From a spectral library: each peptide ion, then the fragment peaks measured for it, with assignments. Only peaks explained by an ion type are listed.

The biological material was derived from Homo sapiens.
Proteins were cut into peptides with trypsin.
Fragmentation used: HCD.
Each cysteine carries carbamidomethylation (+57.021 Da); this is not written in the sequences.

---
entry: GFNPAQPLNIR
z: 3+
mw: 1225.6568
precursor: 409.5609
msms:
- [120.082, 58, "imm F"]
- [175.120, 25, "y1"]
- [177.103, 60, "a2"]
- [183.150, 5, "int PL-CO"]
- [211.145, 6, "int PL"]
- [212.105, 5, "int NP"]
- [288.205, 7, "y2"]
- [297.157, 7, "int PAQ"]
- [319.140, 7, "b3"]
- [385.223, 8, "y3-NH3"]
- [402.249, 40, "y3"]
- [470.208, 22, "b5-NH3"]
- [487.234, 7, "b5"]
- [515.334, 13, "y4"]
- [612.388, 100, "y5"]
- [723.422, 8, "y6-NH3"]
- [740.440, 9, "y6"]
Reliability: 0.99

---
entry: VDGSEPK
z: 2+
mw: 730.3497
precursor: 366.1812
msms:
- [129.102, 18, "y1-H2O"]
- [130.086, 3, "y1-NH3"]
- [147.113, 5, "y1"]
- [187.108, 27, "a2"]
- [215.103, 14, "b2"]
- [226.155, 25, "y2-H2O"]
- [244.165, 100, "y2"]
- [355.197, 10, "y3-H2O"]
- [460.242, 3, "y4"]
- [499.249, 14, "y5-H2O"]
- [517.260, 69, "y5"]
- [614.279, 16, "y6-H2O"]
- [632.289, 67, "y6"]
Reliability: 0.99

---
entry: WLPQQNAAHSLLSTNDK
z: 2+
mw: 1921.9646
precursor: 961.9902
msms:
- [147.113, 2, "y1"]
- [198.124, 2, "int PQ-CO"]
- [226.119, 9, "int PQ"]
- [262.140, 3, "y2"]
- [272.176, 15, "a2"]
- [300.171, 5, "b2"]
- [354.178, 6, "int PQQ"]
- [359.155, 1, "y3-NH3"]
- [376.183, 4, "y3"]
- [468.222, 3, "int PQQN"]
- [477.232, 5, "y4"]
- [539.256, 3, "int PQQNA"]
- [564.264, 13, "y5"]
- [610.297, 3, "int PQQNAA"]
- [677.348, 6, "y6"]
- [699.853, 2, "y13 2+"]
- [755.377, 3, "y14-NH3 2+"]
- [763.881, 1, "y14 2+"]
- [764.383, 1, "y14 2+ M+1"]
- [790.431, 3, "y7"]
- [803.406, 5, "y15-H2O 2+"]
- [803.900, 14, "y15-NH3 2+"]
- [812.410, 100, "y15 2+"]
- [868.951, 4, "y16 2+"]
- [869.453, 6, "y16 2+ M+1"]
- [877.464, 7, "y8"]
- [953.479, 7, "prec-NH3 2+"]
- [1014.524, 8, "y9"]
- [1046.511, 2, "b9"]
- [1085.559, 6, "y10"]
- [1156.598, 4, "y11"]
- [1246.633, 1, "b11"]
- [1270.644, 6, "y12"]
- [1359.721, 2, "b12"]
- [1381.672, 3, "y13-NH3"]
- [1398.697, 4, "y13"]
- [1526.768, 1, "y14"]
- [1606.780, 1, "y15-NH3"]
- [1623.817, 10, "y15"]
Reliability: 0.99